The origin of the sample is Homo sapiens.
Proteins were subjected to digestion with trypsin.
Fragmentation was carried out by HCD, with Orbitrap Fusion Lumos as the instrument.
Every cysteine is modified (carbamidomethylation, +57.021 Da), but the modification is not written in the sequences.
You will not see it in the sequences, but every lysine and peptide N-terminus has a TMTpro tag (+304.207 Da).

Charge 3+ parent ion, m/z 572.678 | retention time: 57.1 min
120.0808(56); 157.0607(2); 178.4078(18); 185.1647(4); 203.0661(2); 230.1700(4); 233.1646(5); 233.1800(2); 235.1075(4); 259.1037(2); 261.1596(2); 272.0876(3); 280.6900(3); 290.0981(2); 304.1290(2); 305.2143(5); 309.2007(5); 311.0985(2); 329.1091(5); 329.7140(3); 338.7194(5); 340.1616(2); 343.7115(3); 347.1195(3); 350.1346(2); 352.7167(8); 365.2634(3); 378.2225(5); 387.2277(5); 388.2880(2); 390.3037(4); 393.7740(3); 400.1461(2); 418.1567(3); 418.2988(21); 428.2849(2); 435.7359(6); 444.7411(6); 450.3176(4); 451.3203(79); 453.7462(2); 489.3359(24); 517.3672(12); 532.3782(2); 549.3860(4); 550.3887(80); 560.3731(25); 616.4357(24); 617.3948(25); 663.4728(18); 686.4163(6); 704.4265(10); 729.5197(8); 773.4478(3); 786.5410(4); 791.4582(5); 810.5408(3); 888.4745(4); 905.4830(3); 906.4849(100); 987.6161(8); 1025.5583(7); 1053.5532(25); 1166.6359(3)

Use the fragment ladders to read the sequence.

The precursor at m/z 572.678, charge 3+, has a neutral mass of 1715.012 Da.

y ladder from the C-terminus, baseline water + proton = 19.018:
y1 451.3203: +432.3025 = K(+304.21)
y2 550.3887: +99.0684 = V
y3 663.4728: +113.0841 = L/I
y4 810.5408: +147.0680 = F
Last y -> MH+ (whole peptide): 905.48 = a gap, not read here

b series, reading in from the N-terminus, initial value a proton (1.007):
b1 418.2988: +417.2915 = L/I with the terminal +304.21
b2 489.3359: +71.0371 = A
b3 560.3731: +71.0372 = A
b4 617.3948: +57.0217 = G
b5 704.4265: +87.0317 = S
b6 791.4582: +87.0317 = S
b7 906.4849: +115.0267 = D
b8 1053.5532: +147.0683 = F
b9 1166.6359: +113.0827 = L/I
Interval from the last b ion to the full peptide (MH+ less H2O): 531.37 = a gap, perhaps K(+304.21) + V

matched_peptide = IAAGSSDFLVK; calculated_mass = 1715.011 Da. These steps cannot tell L from I.

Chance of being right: 99%
Peak labels:
120.0808: imm(F)
203.0661: int SD
233.1646: int FL-CO
261.1596: int FL
272.0876: int SSD-H2O
290.0981: int SSD
305.2143: cleaved tag
347.1195: int GSSD
350.1346: int SDF
390.3037: a1
418.2988: b1
451.3203: y1
489.3359: b2
532.3782: a3
550.3887: y2
560.3731: b3
617.3948: b4
663.4728: y3
686.4163: b5-H2O
704.4265: b5
773.4478: b6-H2O
791.4582: b6
810.5408: y4
888.4745: b7-H2O
906.4849: b7
1025.5583: a8
1053.5532: b8
1166.6359: b9